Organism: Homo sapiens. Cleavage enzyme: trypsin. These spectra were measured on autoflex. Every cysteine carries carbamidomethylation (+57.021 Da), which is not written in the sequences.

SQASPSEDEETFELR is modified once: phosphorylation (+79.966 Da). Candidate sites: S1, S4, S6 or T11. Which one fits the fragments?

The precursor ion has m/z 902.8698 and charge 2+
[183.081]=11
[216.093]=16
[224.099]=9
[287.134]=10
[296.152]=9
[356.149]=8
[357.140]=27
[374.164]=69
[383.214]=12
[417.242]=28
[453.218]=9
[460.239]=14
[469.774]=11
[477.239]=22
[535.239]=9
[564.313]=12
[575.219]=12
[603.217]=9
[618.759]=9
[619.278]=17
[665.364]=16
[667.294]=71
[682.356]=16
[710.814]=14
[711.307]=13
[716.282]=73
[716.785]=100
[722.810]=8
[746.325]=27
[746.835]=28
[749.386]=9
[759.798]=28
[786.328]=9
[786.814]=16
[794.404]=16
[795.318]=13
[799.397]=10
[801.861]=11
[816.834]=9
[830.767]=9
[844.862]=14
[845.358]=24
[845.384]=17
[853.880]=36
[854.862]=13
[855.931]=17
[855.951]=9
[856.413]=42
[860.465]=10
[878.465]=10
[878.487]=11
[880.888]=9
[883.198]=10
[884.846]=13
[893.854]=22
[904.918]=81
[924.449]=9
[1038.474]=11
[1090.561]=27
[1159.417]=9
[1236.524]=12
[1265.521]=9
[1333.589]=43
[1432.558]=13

The modification is assigned to S6: SQASPS(+79.97)EDEETFELR. Putting the modification on S6 matches b4+ at 374.164 and y11++ at 716.282; putting it on S4 does not. A fit to b4+ at 374.164, y11++ at 716.282 and y12++ at 759.798 is obtained with S6 and not with S1. Looking at y5+ at 665.364, y6+ at 794.404 and y8+ at 1038.474, the match is with S6, not with T11.

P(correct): 99%
Fragment assignments: 287.134: b3+; 357.140: b4-NH3+; 374.164: b4+; 417.242: y3+; 453.218: y7-H2O++; 564.313: y4+; 665.364: y5+; 667.294: y11-H3PO4++; 710.814: y12-H3PO4++; 716.282: y11++; 716.785: y11++ M+1; 746.325: y13-H3PO4++; 759.798: y12++; 786.328: y13-H2O++; 786.814: y13-NH3++; 794.404: y6+; 795.318: y13++; 853.880: precursor-H3PO4++; 893.854: precursor-H2O++; 1038.474: y8+; 1236.524: y10-H3PO4+; 1333.589: y11-H3PO4+